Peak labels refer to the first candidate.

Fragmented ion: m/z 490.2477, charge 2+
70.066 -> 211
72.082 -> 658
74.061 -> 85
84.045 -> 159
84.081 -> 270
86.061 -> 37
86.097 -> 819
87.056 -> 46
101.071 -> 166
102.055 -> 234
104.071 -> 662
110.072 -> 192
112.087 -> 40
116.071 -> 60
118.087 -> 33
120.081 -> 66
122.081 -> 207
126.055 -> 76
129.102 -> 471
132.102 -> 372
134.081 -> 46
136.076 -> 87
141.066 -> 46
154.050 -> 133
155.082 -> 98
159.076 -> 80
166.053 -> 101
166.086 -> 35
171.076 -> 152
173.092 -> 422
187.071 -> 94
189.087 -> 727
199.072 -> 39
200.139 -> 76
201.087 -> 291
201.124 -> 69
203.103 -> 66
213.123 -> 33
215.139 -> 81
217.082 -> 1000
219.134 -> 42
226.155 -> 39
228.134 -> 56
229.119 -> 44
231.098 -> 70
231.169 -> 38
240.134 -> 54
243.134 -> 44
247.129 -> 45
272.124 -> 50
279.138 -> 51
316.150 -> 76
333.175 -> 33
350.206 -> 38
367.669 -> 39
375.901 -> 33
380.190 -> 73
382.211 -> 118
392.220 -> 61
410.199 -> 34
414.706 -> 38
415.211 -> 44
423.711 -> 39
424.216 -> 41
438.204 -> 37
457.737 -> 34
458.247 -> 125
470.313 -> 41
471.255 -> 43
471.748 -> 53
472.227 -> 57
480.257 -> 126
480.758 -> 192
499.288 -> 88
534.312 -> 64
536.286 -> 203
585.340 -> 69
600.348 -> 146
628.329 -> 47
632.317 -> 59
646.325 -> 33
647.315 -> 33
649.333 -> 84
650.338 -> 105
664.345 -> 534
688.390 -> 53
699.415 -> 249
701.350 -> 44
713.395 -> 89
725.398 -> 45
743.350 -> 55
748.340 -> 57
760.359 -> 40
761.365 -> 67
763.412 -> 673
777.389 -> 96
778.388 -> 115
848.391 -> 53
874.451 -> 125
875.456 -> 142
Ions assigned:
  132.102 y1
  279.138 y2
  536.286 y4
  664.345 y5
  763.412 y6
  382.211 y6(2+)
  217.082 b2
  316.150 b3
  848.391 b7
  215.139 y2-64
  600.348 y5-64
  647.315 y5-17
  699.415 y6-64
  874.451 y7-18
  199.072 b2-18
  189.087 a2
  458.247 p-64(2+)
  200.139 int VQ-28
  201.124 int EV-28
  228.134 int VQ
  229.119 int EV
  72.082 immonium V
  74.061 immonium T
  84.045 immonium E-18
  86.097 immonium L/I
  101.071 immonium Q
  102.055 immonium E
  112.087 immonium R-17
Best match: SEVQRTM(ox)L [confident]
Monoisotopic mass: 978.4804 Da; Bond coverage: 5 of 7; Protein: 26S proteasome regulatory subunit 8 (PSMC5, P62195); Species: Homo sapiens; Measured neutral mass: 978.481 Da; Order taken from the database: S1-E2, R5-T6

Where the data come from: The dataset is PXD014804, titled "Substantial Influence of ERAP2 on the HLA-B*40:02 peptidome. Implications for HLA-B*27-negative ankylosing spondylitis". The sample was taken from Homo sapiens. Sample details: strain: HMy2.C1R transfected with HLA-B*40:02; material: B lymphoblastoid cells; extract: HLA class I-bound peptides (W6/32 immunoaffinity, acid elution). Take into account that no protease digestion was applied to these peptides. The measurements used Q Exactive as the mass spectrometer and HCD for fragmentation.